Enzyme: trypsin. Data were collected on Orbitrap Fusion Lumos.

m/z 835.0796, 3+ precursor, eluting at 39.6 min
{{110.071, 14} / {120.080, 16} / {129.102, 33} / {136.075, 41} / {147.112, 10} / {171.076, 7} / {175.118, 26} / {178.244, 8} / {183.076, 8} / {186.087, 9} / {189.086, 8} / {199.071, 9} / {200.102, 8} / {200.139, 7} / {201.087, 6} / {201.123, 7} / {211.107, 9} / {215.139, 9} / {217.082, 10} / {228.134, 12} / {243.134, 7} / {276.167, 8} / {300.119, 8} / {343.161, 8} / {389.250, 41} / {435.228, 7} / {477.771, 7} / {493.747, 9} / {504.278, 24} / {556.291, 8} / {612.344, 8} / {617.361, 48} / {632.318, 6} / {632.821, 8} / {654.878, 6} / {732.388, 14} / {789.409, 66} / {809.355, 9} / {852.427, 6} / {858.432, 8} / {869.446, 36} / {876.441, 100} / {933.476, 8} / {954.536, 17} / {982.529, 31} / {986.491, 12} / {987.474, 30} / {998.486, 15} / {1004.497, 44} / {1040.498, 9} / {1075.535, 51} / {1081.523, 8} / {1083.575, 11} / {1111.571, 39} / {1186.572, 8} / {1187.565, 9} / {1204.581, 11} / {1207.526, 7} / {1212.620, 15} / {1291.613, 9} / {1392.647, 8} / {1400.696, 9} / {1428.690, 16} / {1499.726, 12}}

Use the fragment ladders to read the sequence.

The precursor's neutral mass is 2502.217 Da, given m/z 835.0796 and charge 3+.

For the y series, read from the C-terminus and start from water plus a proton (19.018):
y1 175.118: +156.100 = R
y2 276.167: +101.049 = T
y3 389.250: +113.083 = L/I
y4 504.278: +115.028 = D
y5 617.361: +113.083 = L/I
y6 732.388: +115.027 = D
y7 789.409: +57.021 = G
y8 876.441: +87.032 = S
y9 1004.497: +128.056 = Q
y10 1075.535: +71.038 = A
y11 1204.581: +129.046 = E
y12 1291.613: +87.032 = S
y13 1392.647: +101.034 = T
MH+ - last y ion: 1110.58 = a stretch of undetermined residues

Start at 1.007 (a proton) and follow the b series from the N-terminus:
b2 228.134: +227.127 = a mass that would fit A + R, or L/I + N, or Q + V
b3 343.161: +115.027 = D
b5 612.344: +269.183 = a mass that would fit L/I + R
b7 869.446: +257.102 = a mass that would fit A + W, or C(+57.02) + P, or E + Q
b8 982.529: +113.083 = L/I
b9 1111.571: +129.042 = E
b10 1212.620: +101.049 = T
b12 1428.690: +216.070 = a mass that would fit D + T, or E + S
b13 1499.726: +71.036 = A

So far the sequence reads [227.127]D[269.183][257.102]LETSEAQSGDLDLTR, with masses in place of the unread parts. L = Leu or Ile.

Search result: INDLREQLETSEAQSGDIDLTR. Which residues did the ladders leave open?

IN weighs 227.127, for the gap of 227.127.
LR weighs 269.185, for the gap of 269.183.
EQ weighs 257.101, for the gap of 257.102.
Calculated mass 2502.220 Da; observed 2502.217 Da.

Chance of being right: 0.99
Fragment annotation: y1 +R = 175.118 | y2 +T = 276.167 | y3 +L = 389.250 | y4 +D = 504.278 | y5 +I = 617.361 | y6 +D = 732.388 | y7 +G = 789.409 | y8 +S = 876.441 | y9 +Q = 1004.497 | y10 +A = 1075.535 | y11 +E = 1204.581 | y12 +S = 1291.613 | y13 +T = 1392.647 | b2 +IN = 228.134 | b3 +D = 343.161 | b5 +LR = 612.344 | b7 +EQ = 869.446 | b7(2+) = 435.228 | b8 +L = 982.529 | b9 +E = 1111.571 | b9(2+) = 556.291 | b10 +T = 1212.620 | b12 +SE = 1428.690 | b13 +A = 1499.726 | y8-H2O = 858.432 | y9-H2O = 986.491 | y9-NH3 = 987.474 | y9-H2O(2+) = 493.747 | y11-H2O = 1186.572 | b2-NH3 = 211.107 | b7-NH3 = 852.427 | a2 = 200.139 | a8 = 954.536 | a9 = 1083.575 | a12 = 1400.696 | int. TS-H2O = 171.076 | int. EA-H2O = 183.076 | int. TS = 189.086 | int. SE-H2O = 199.071 | int. AQ = 200.102 | int. EA = 201.087 | int. LT = 215.139 | int. SE = 217.082 | int. LE = 243.134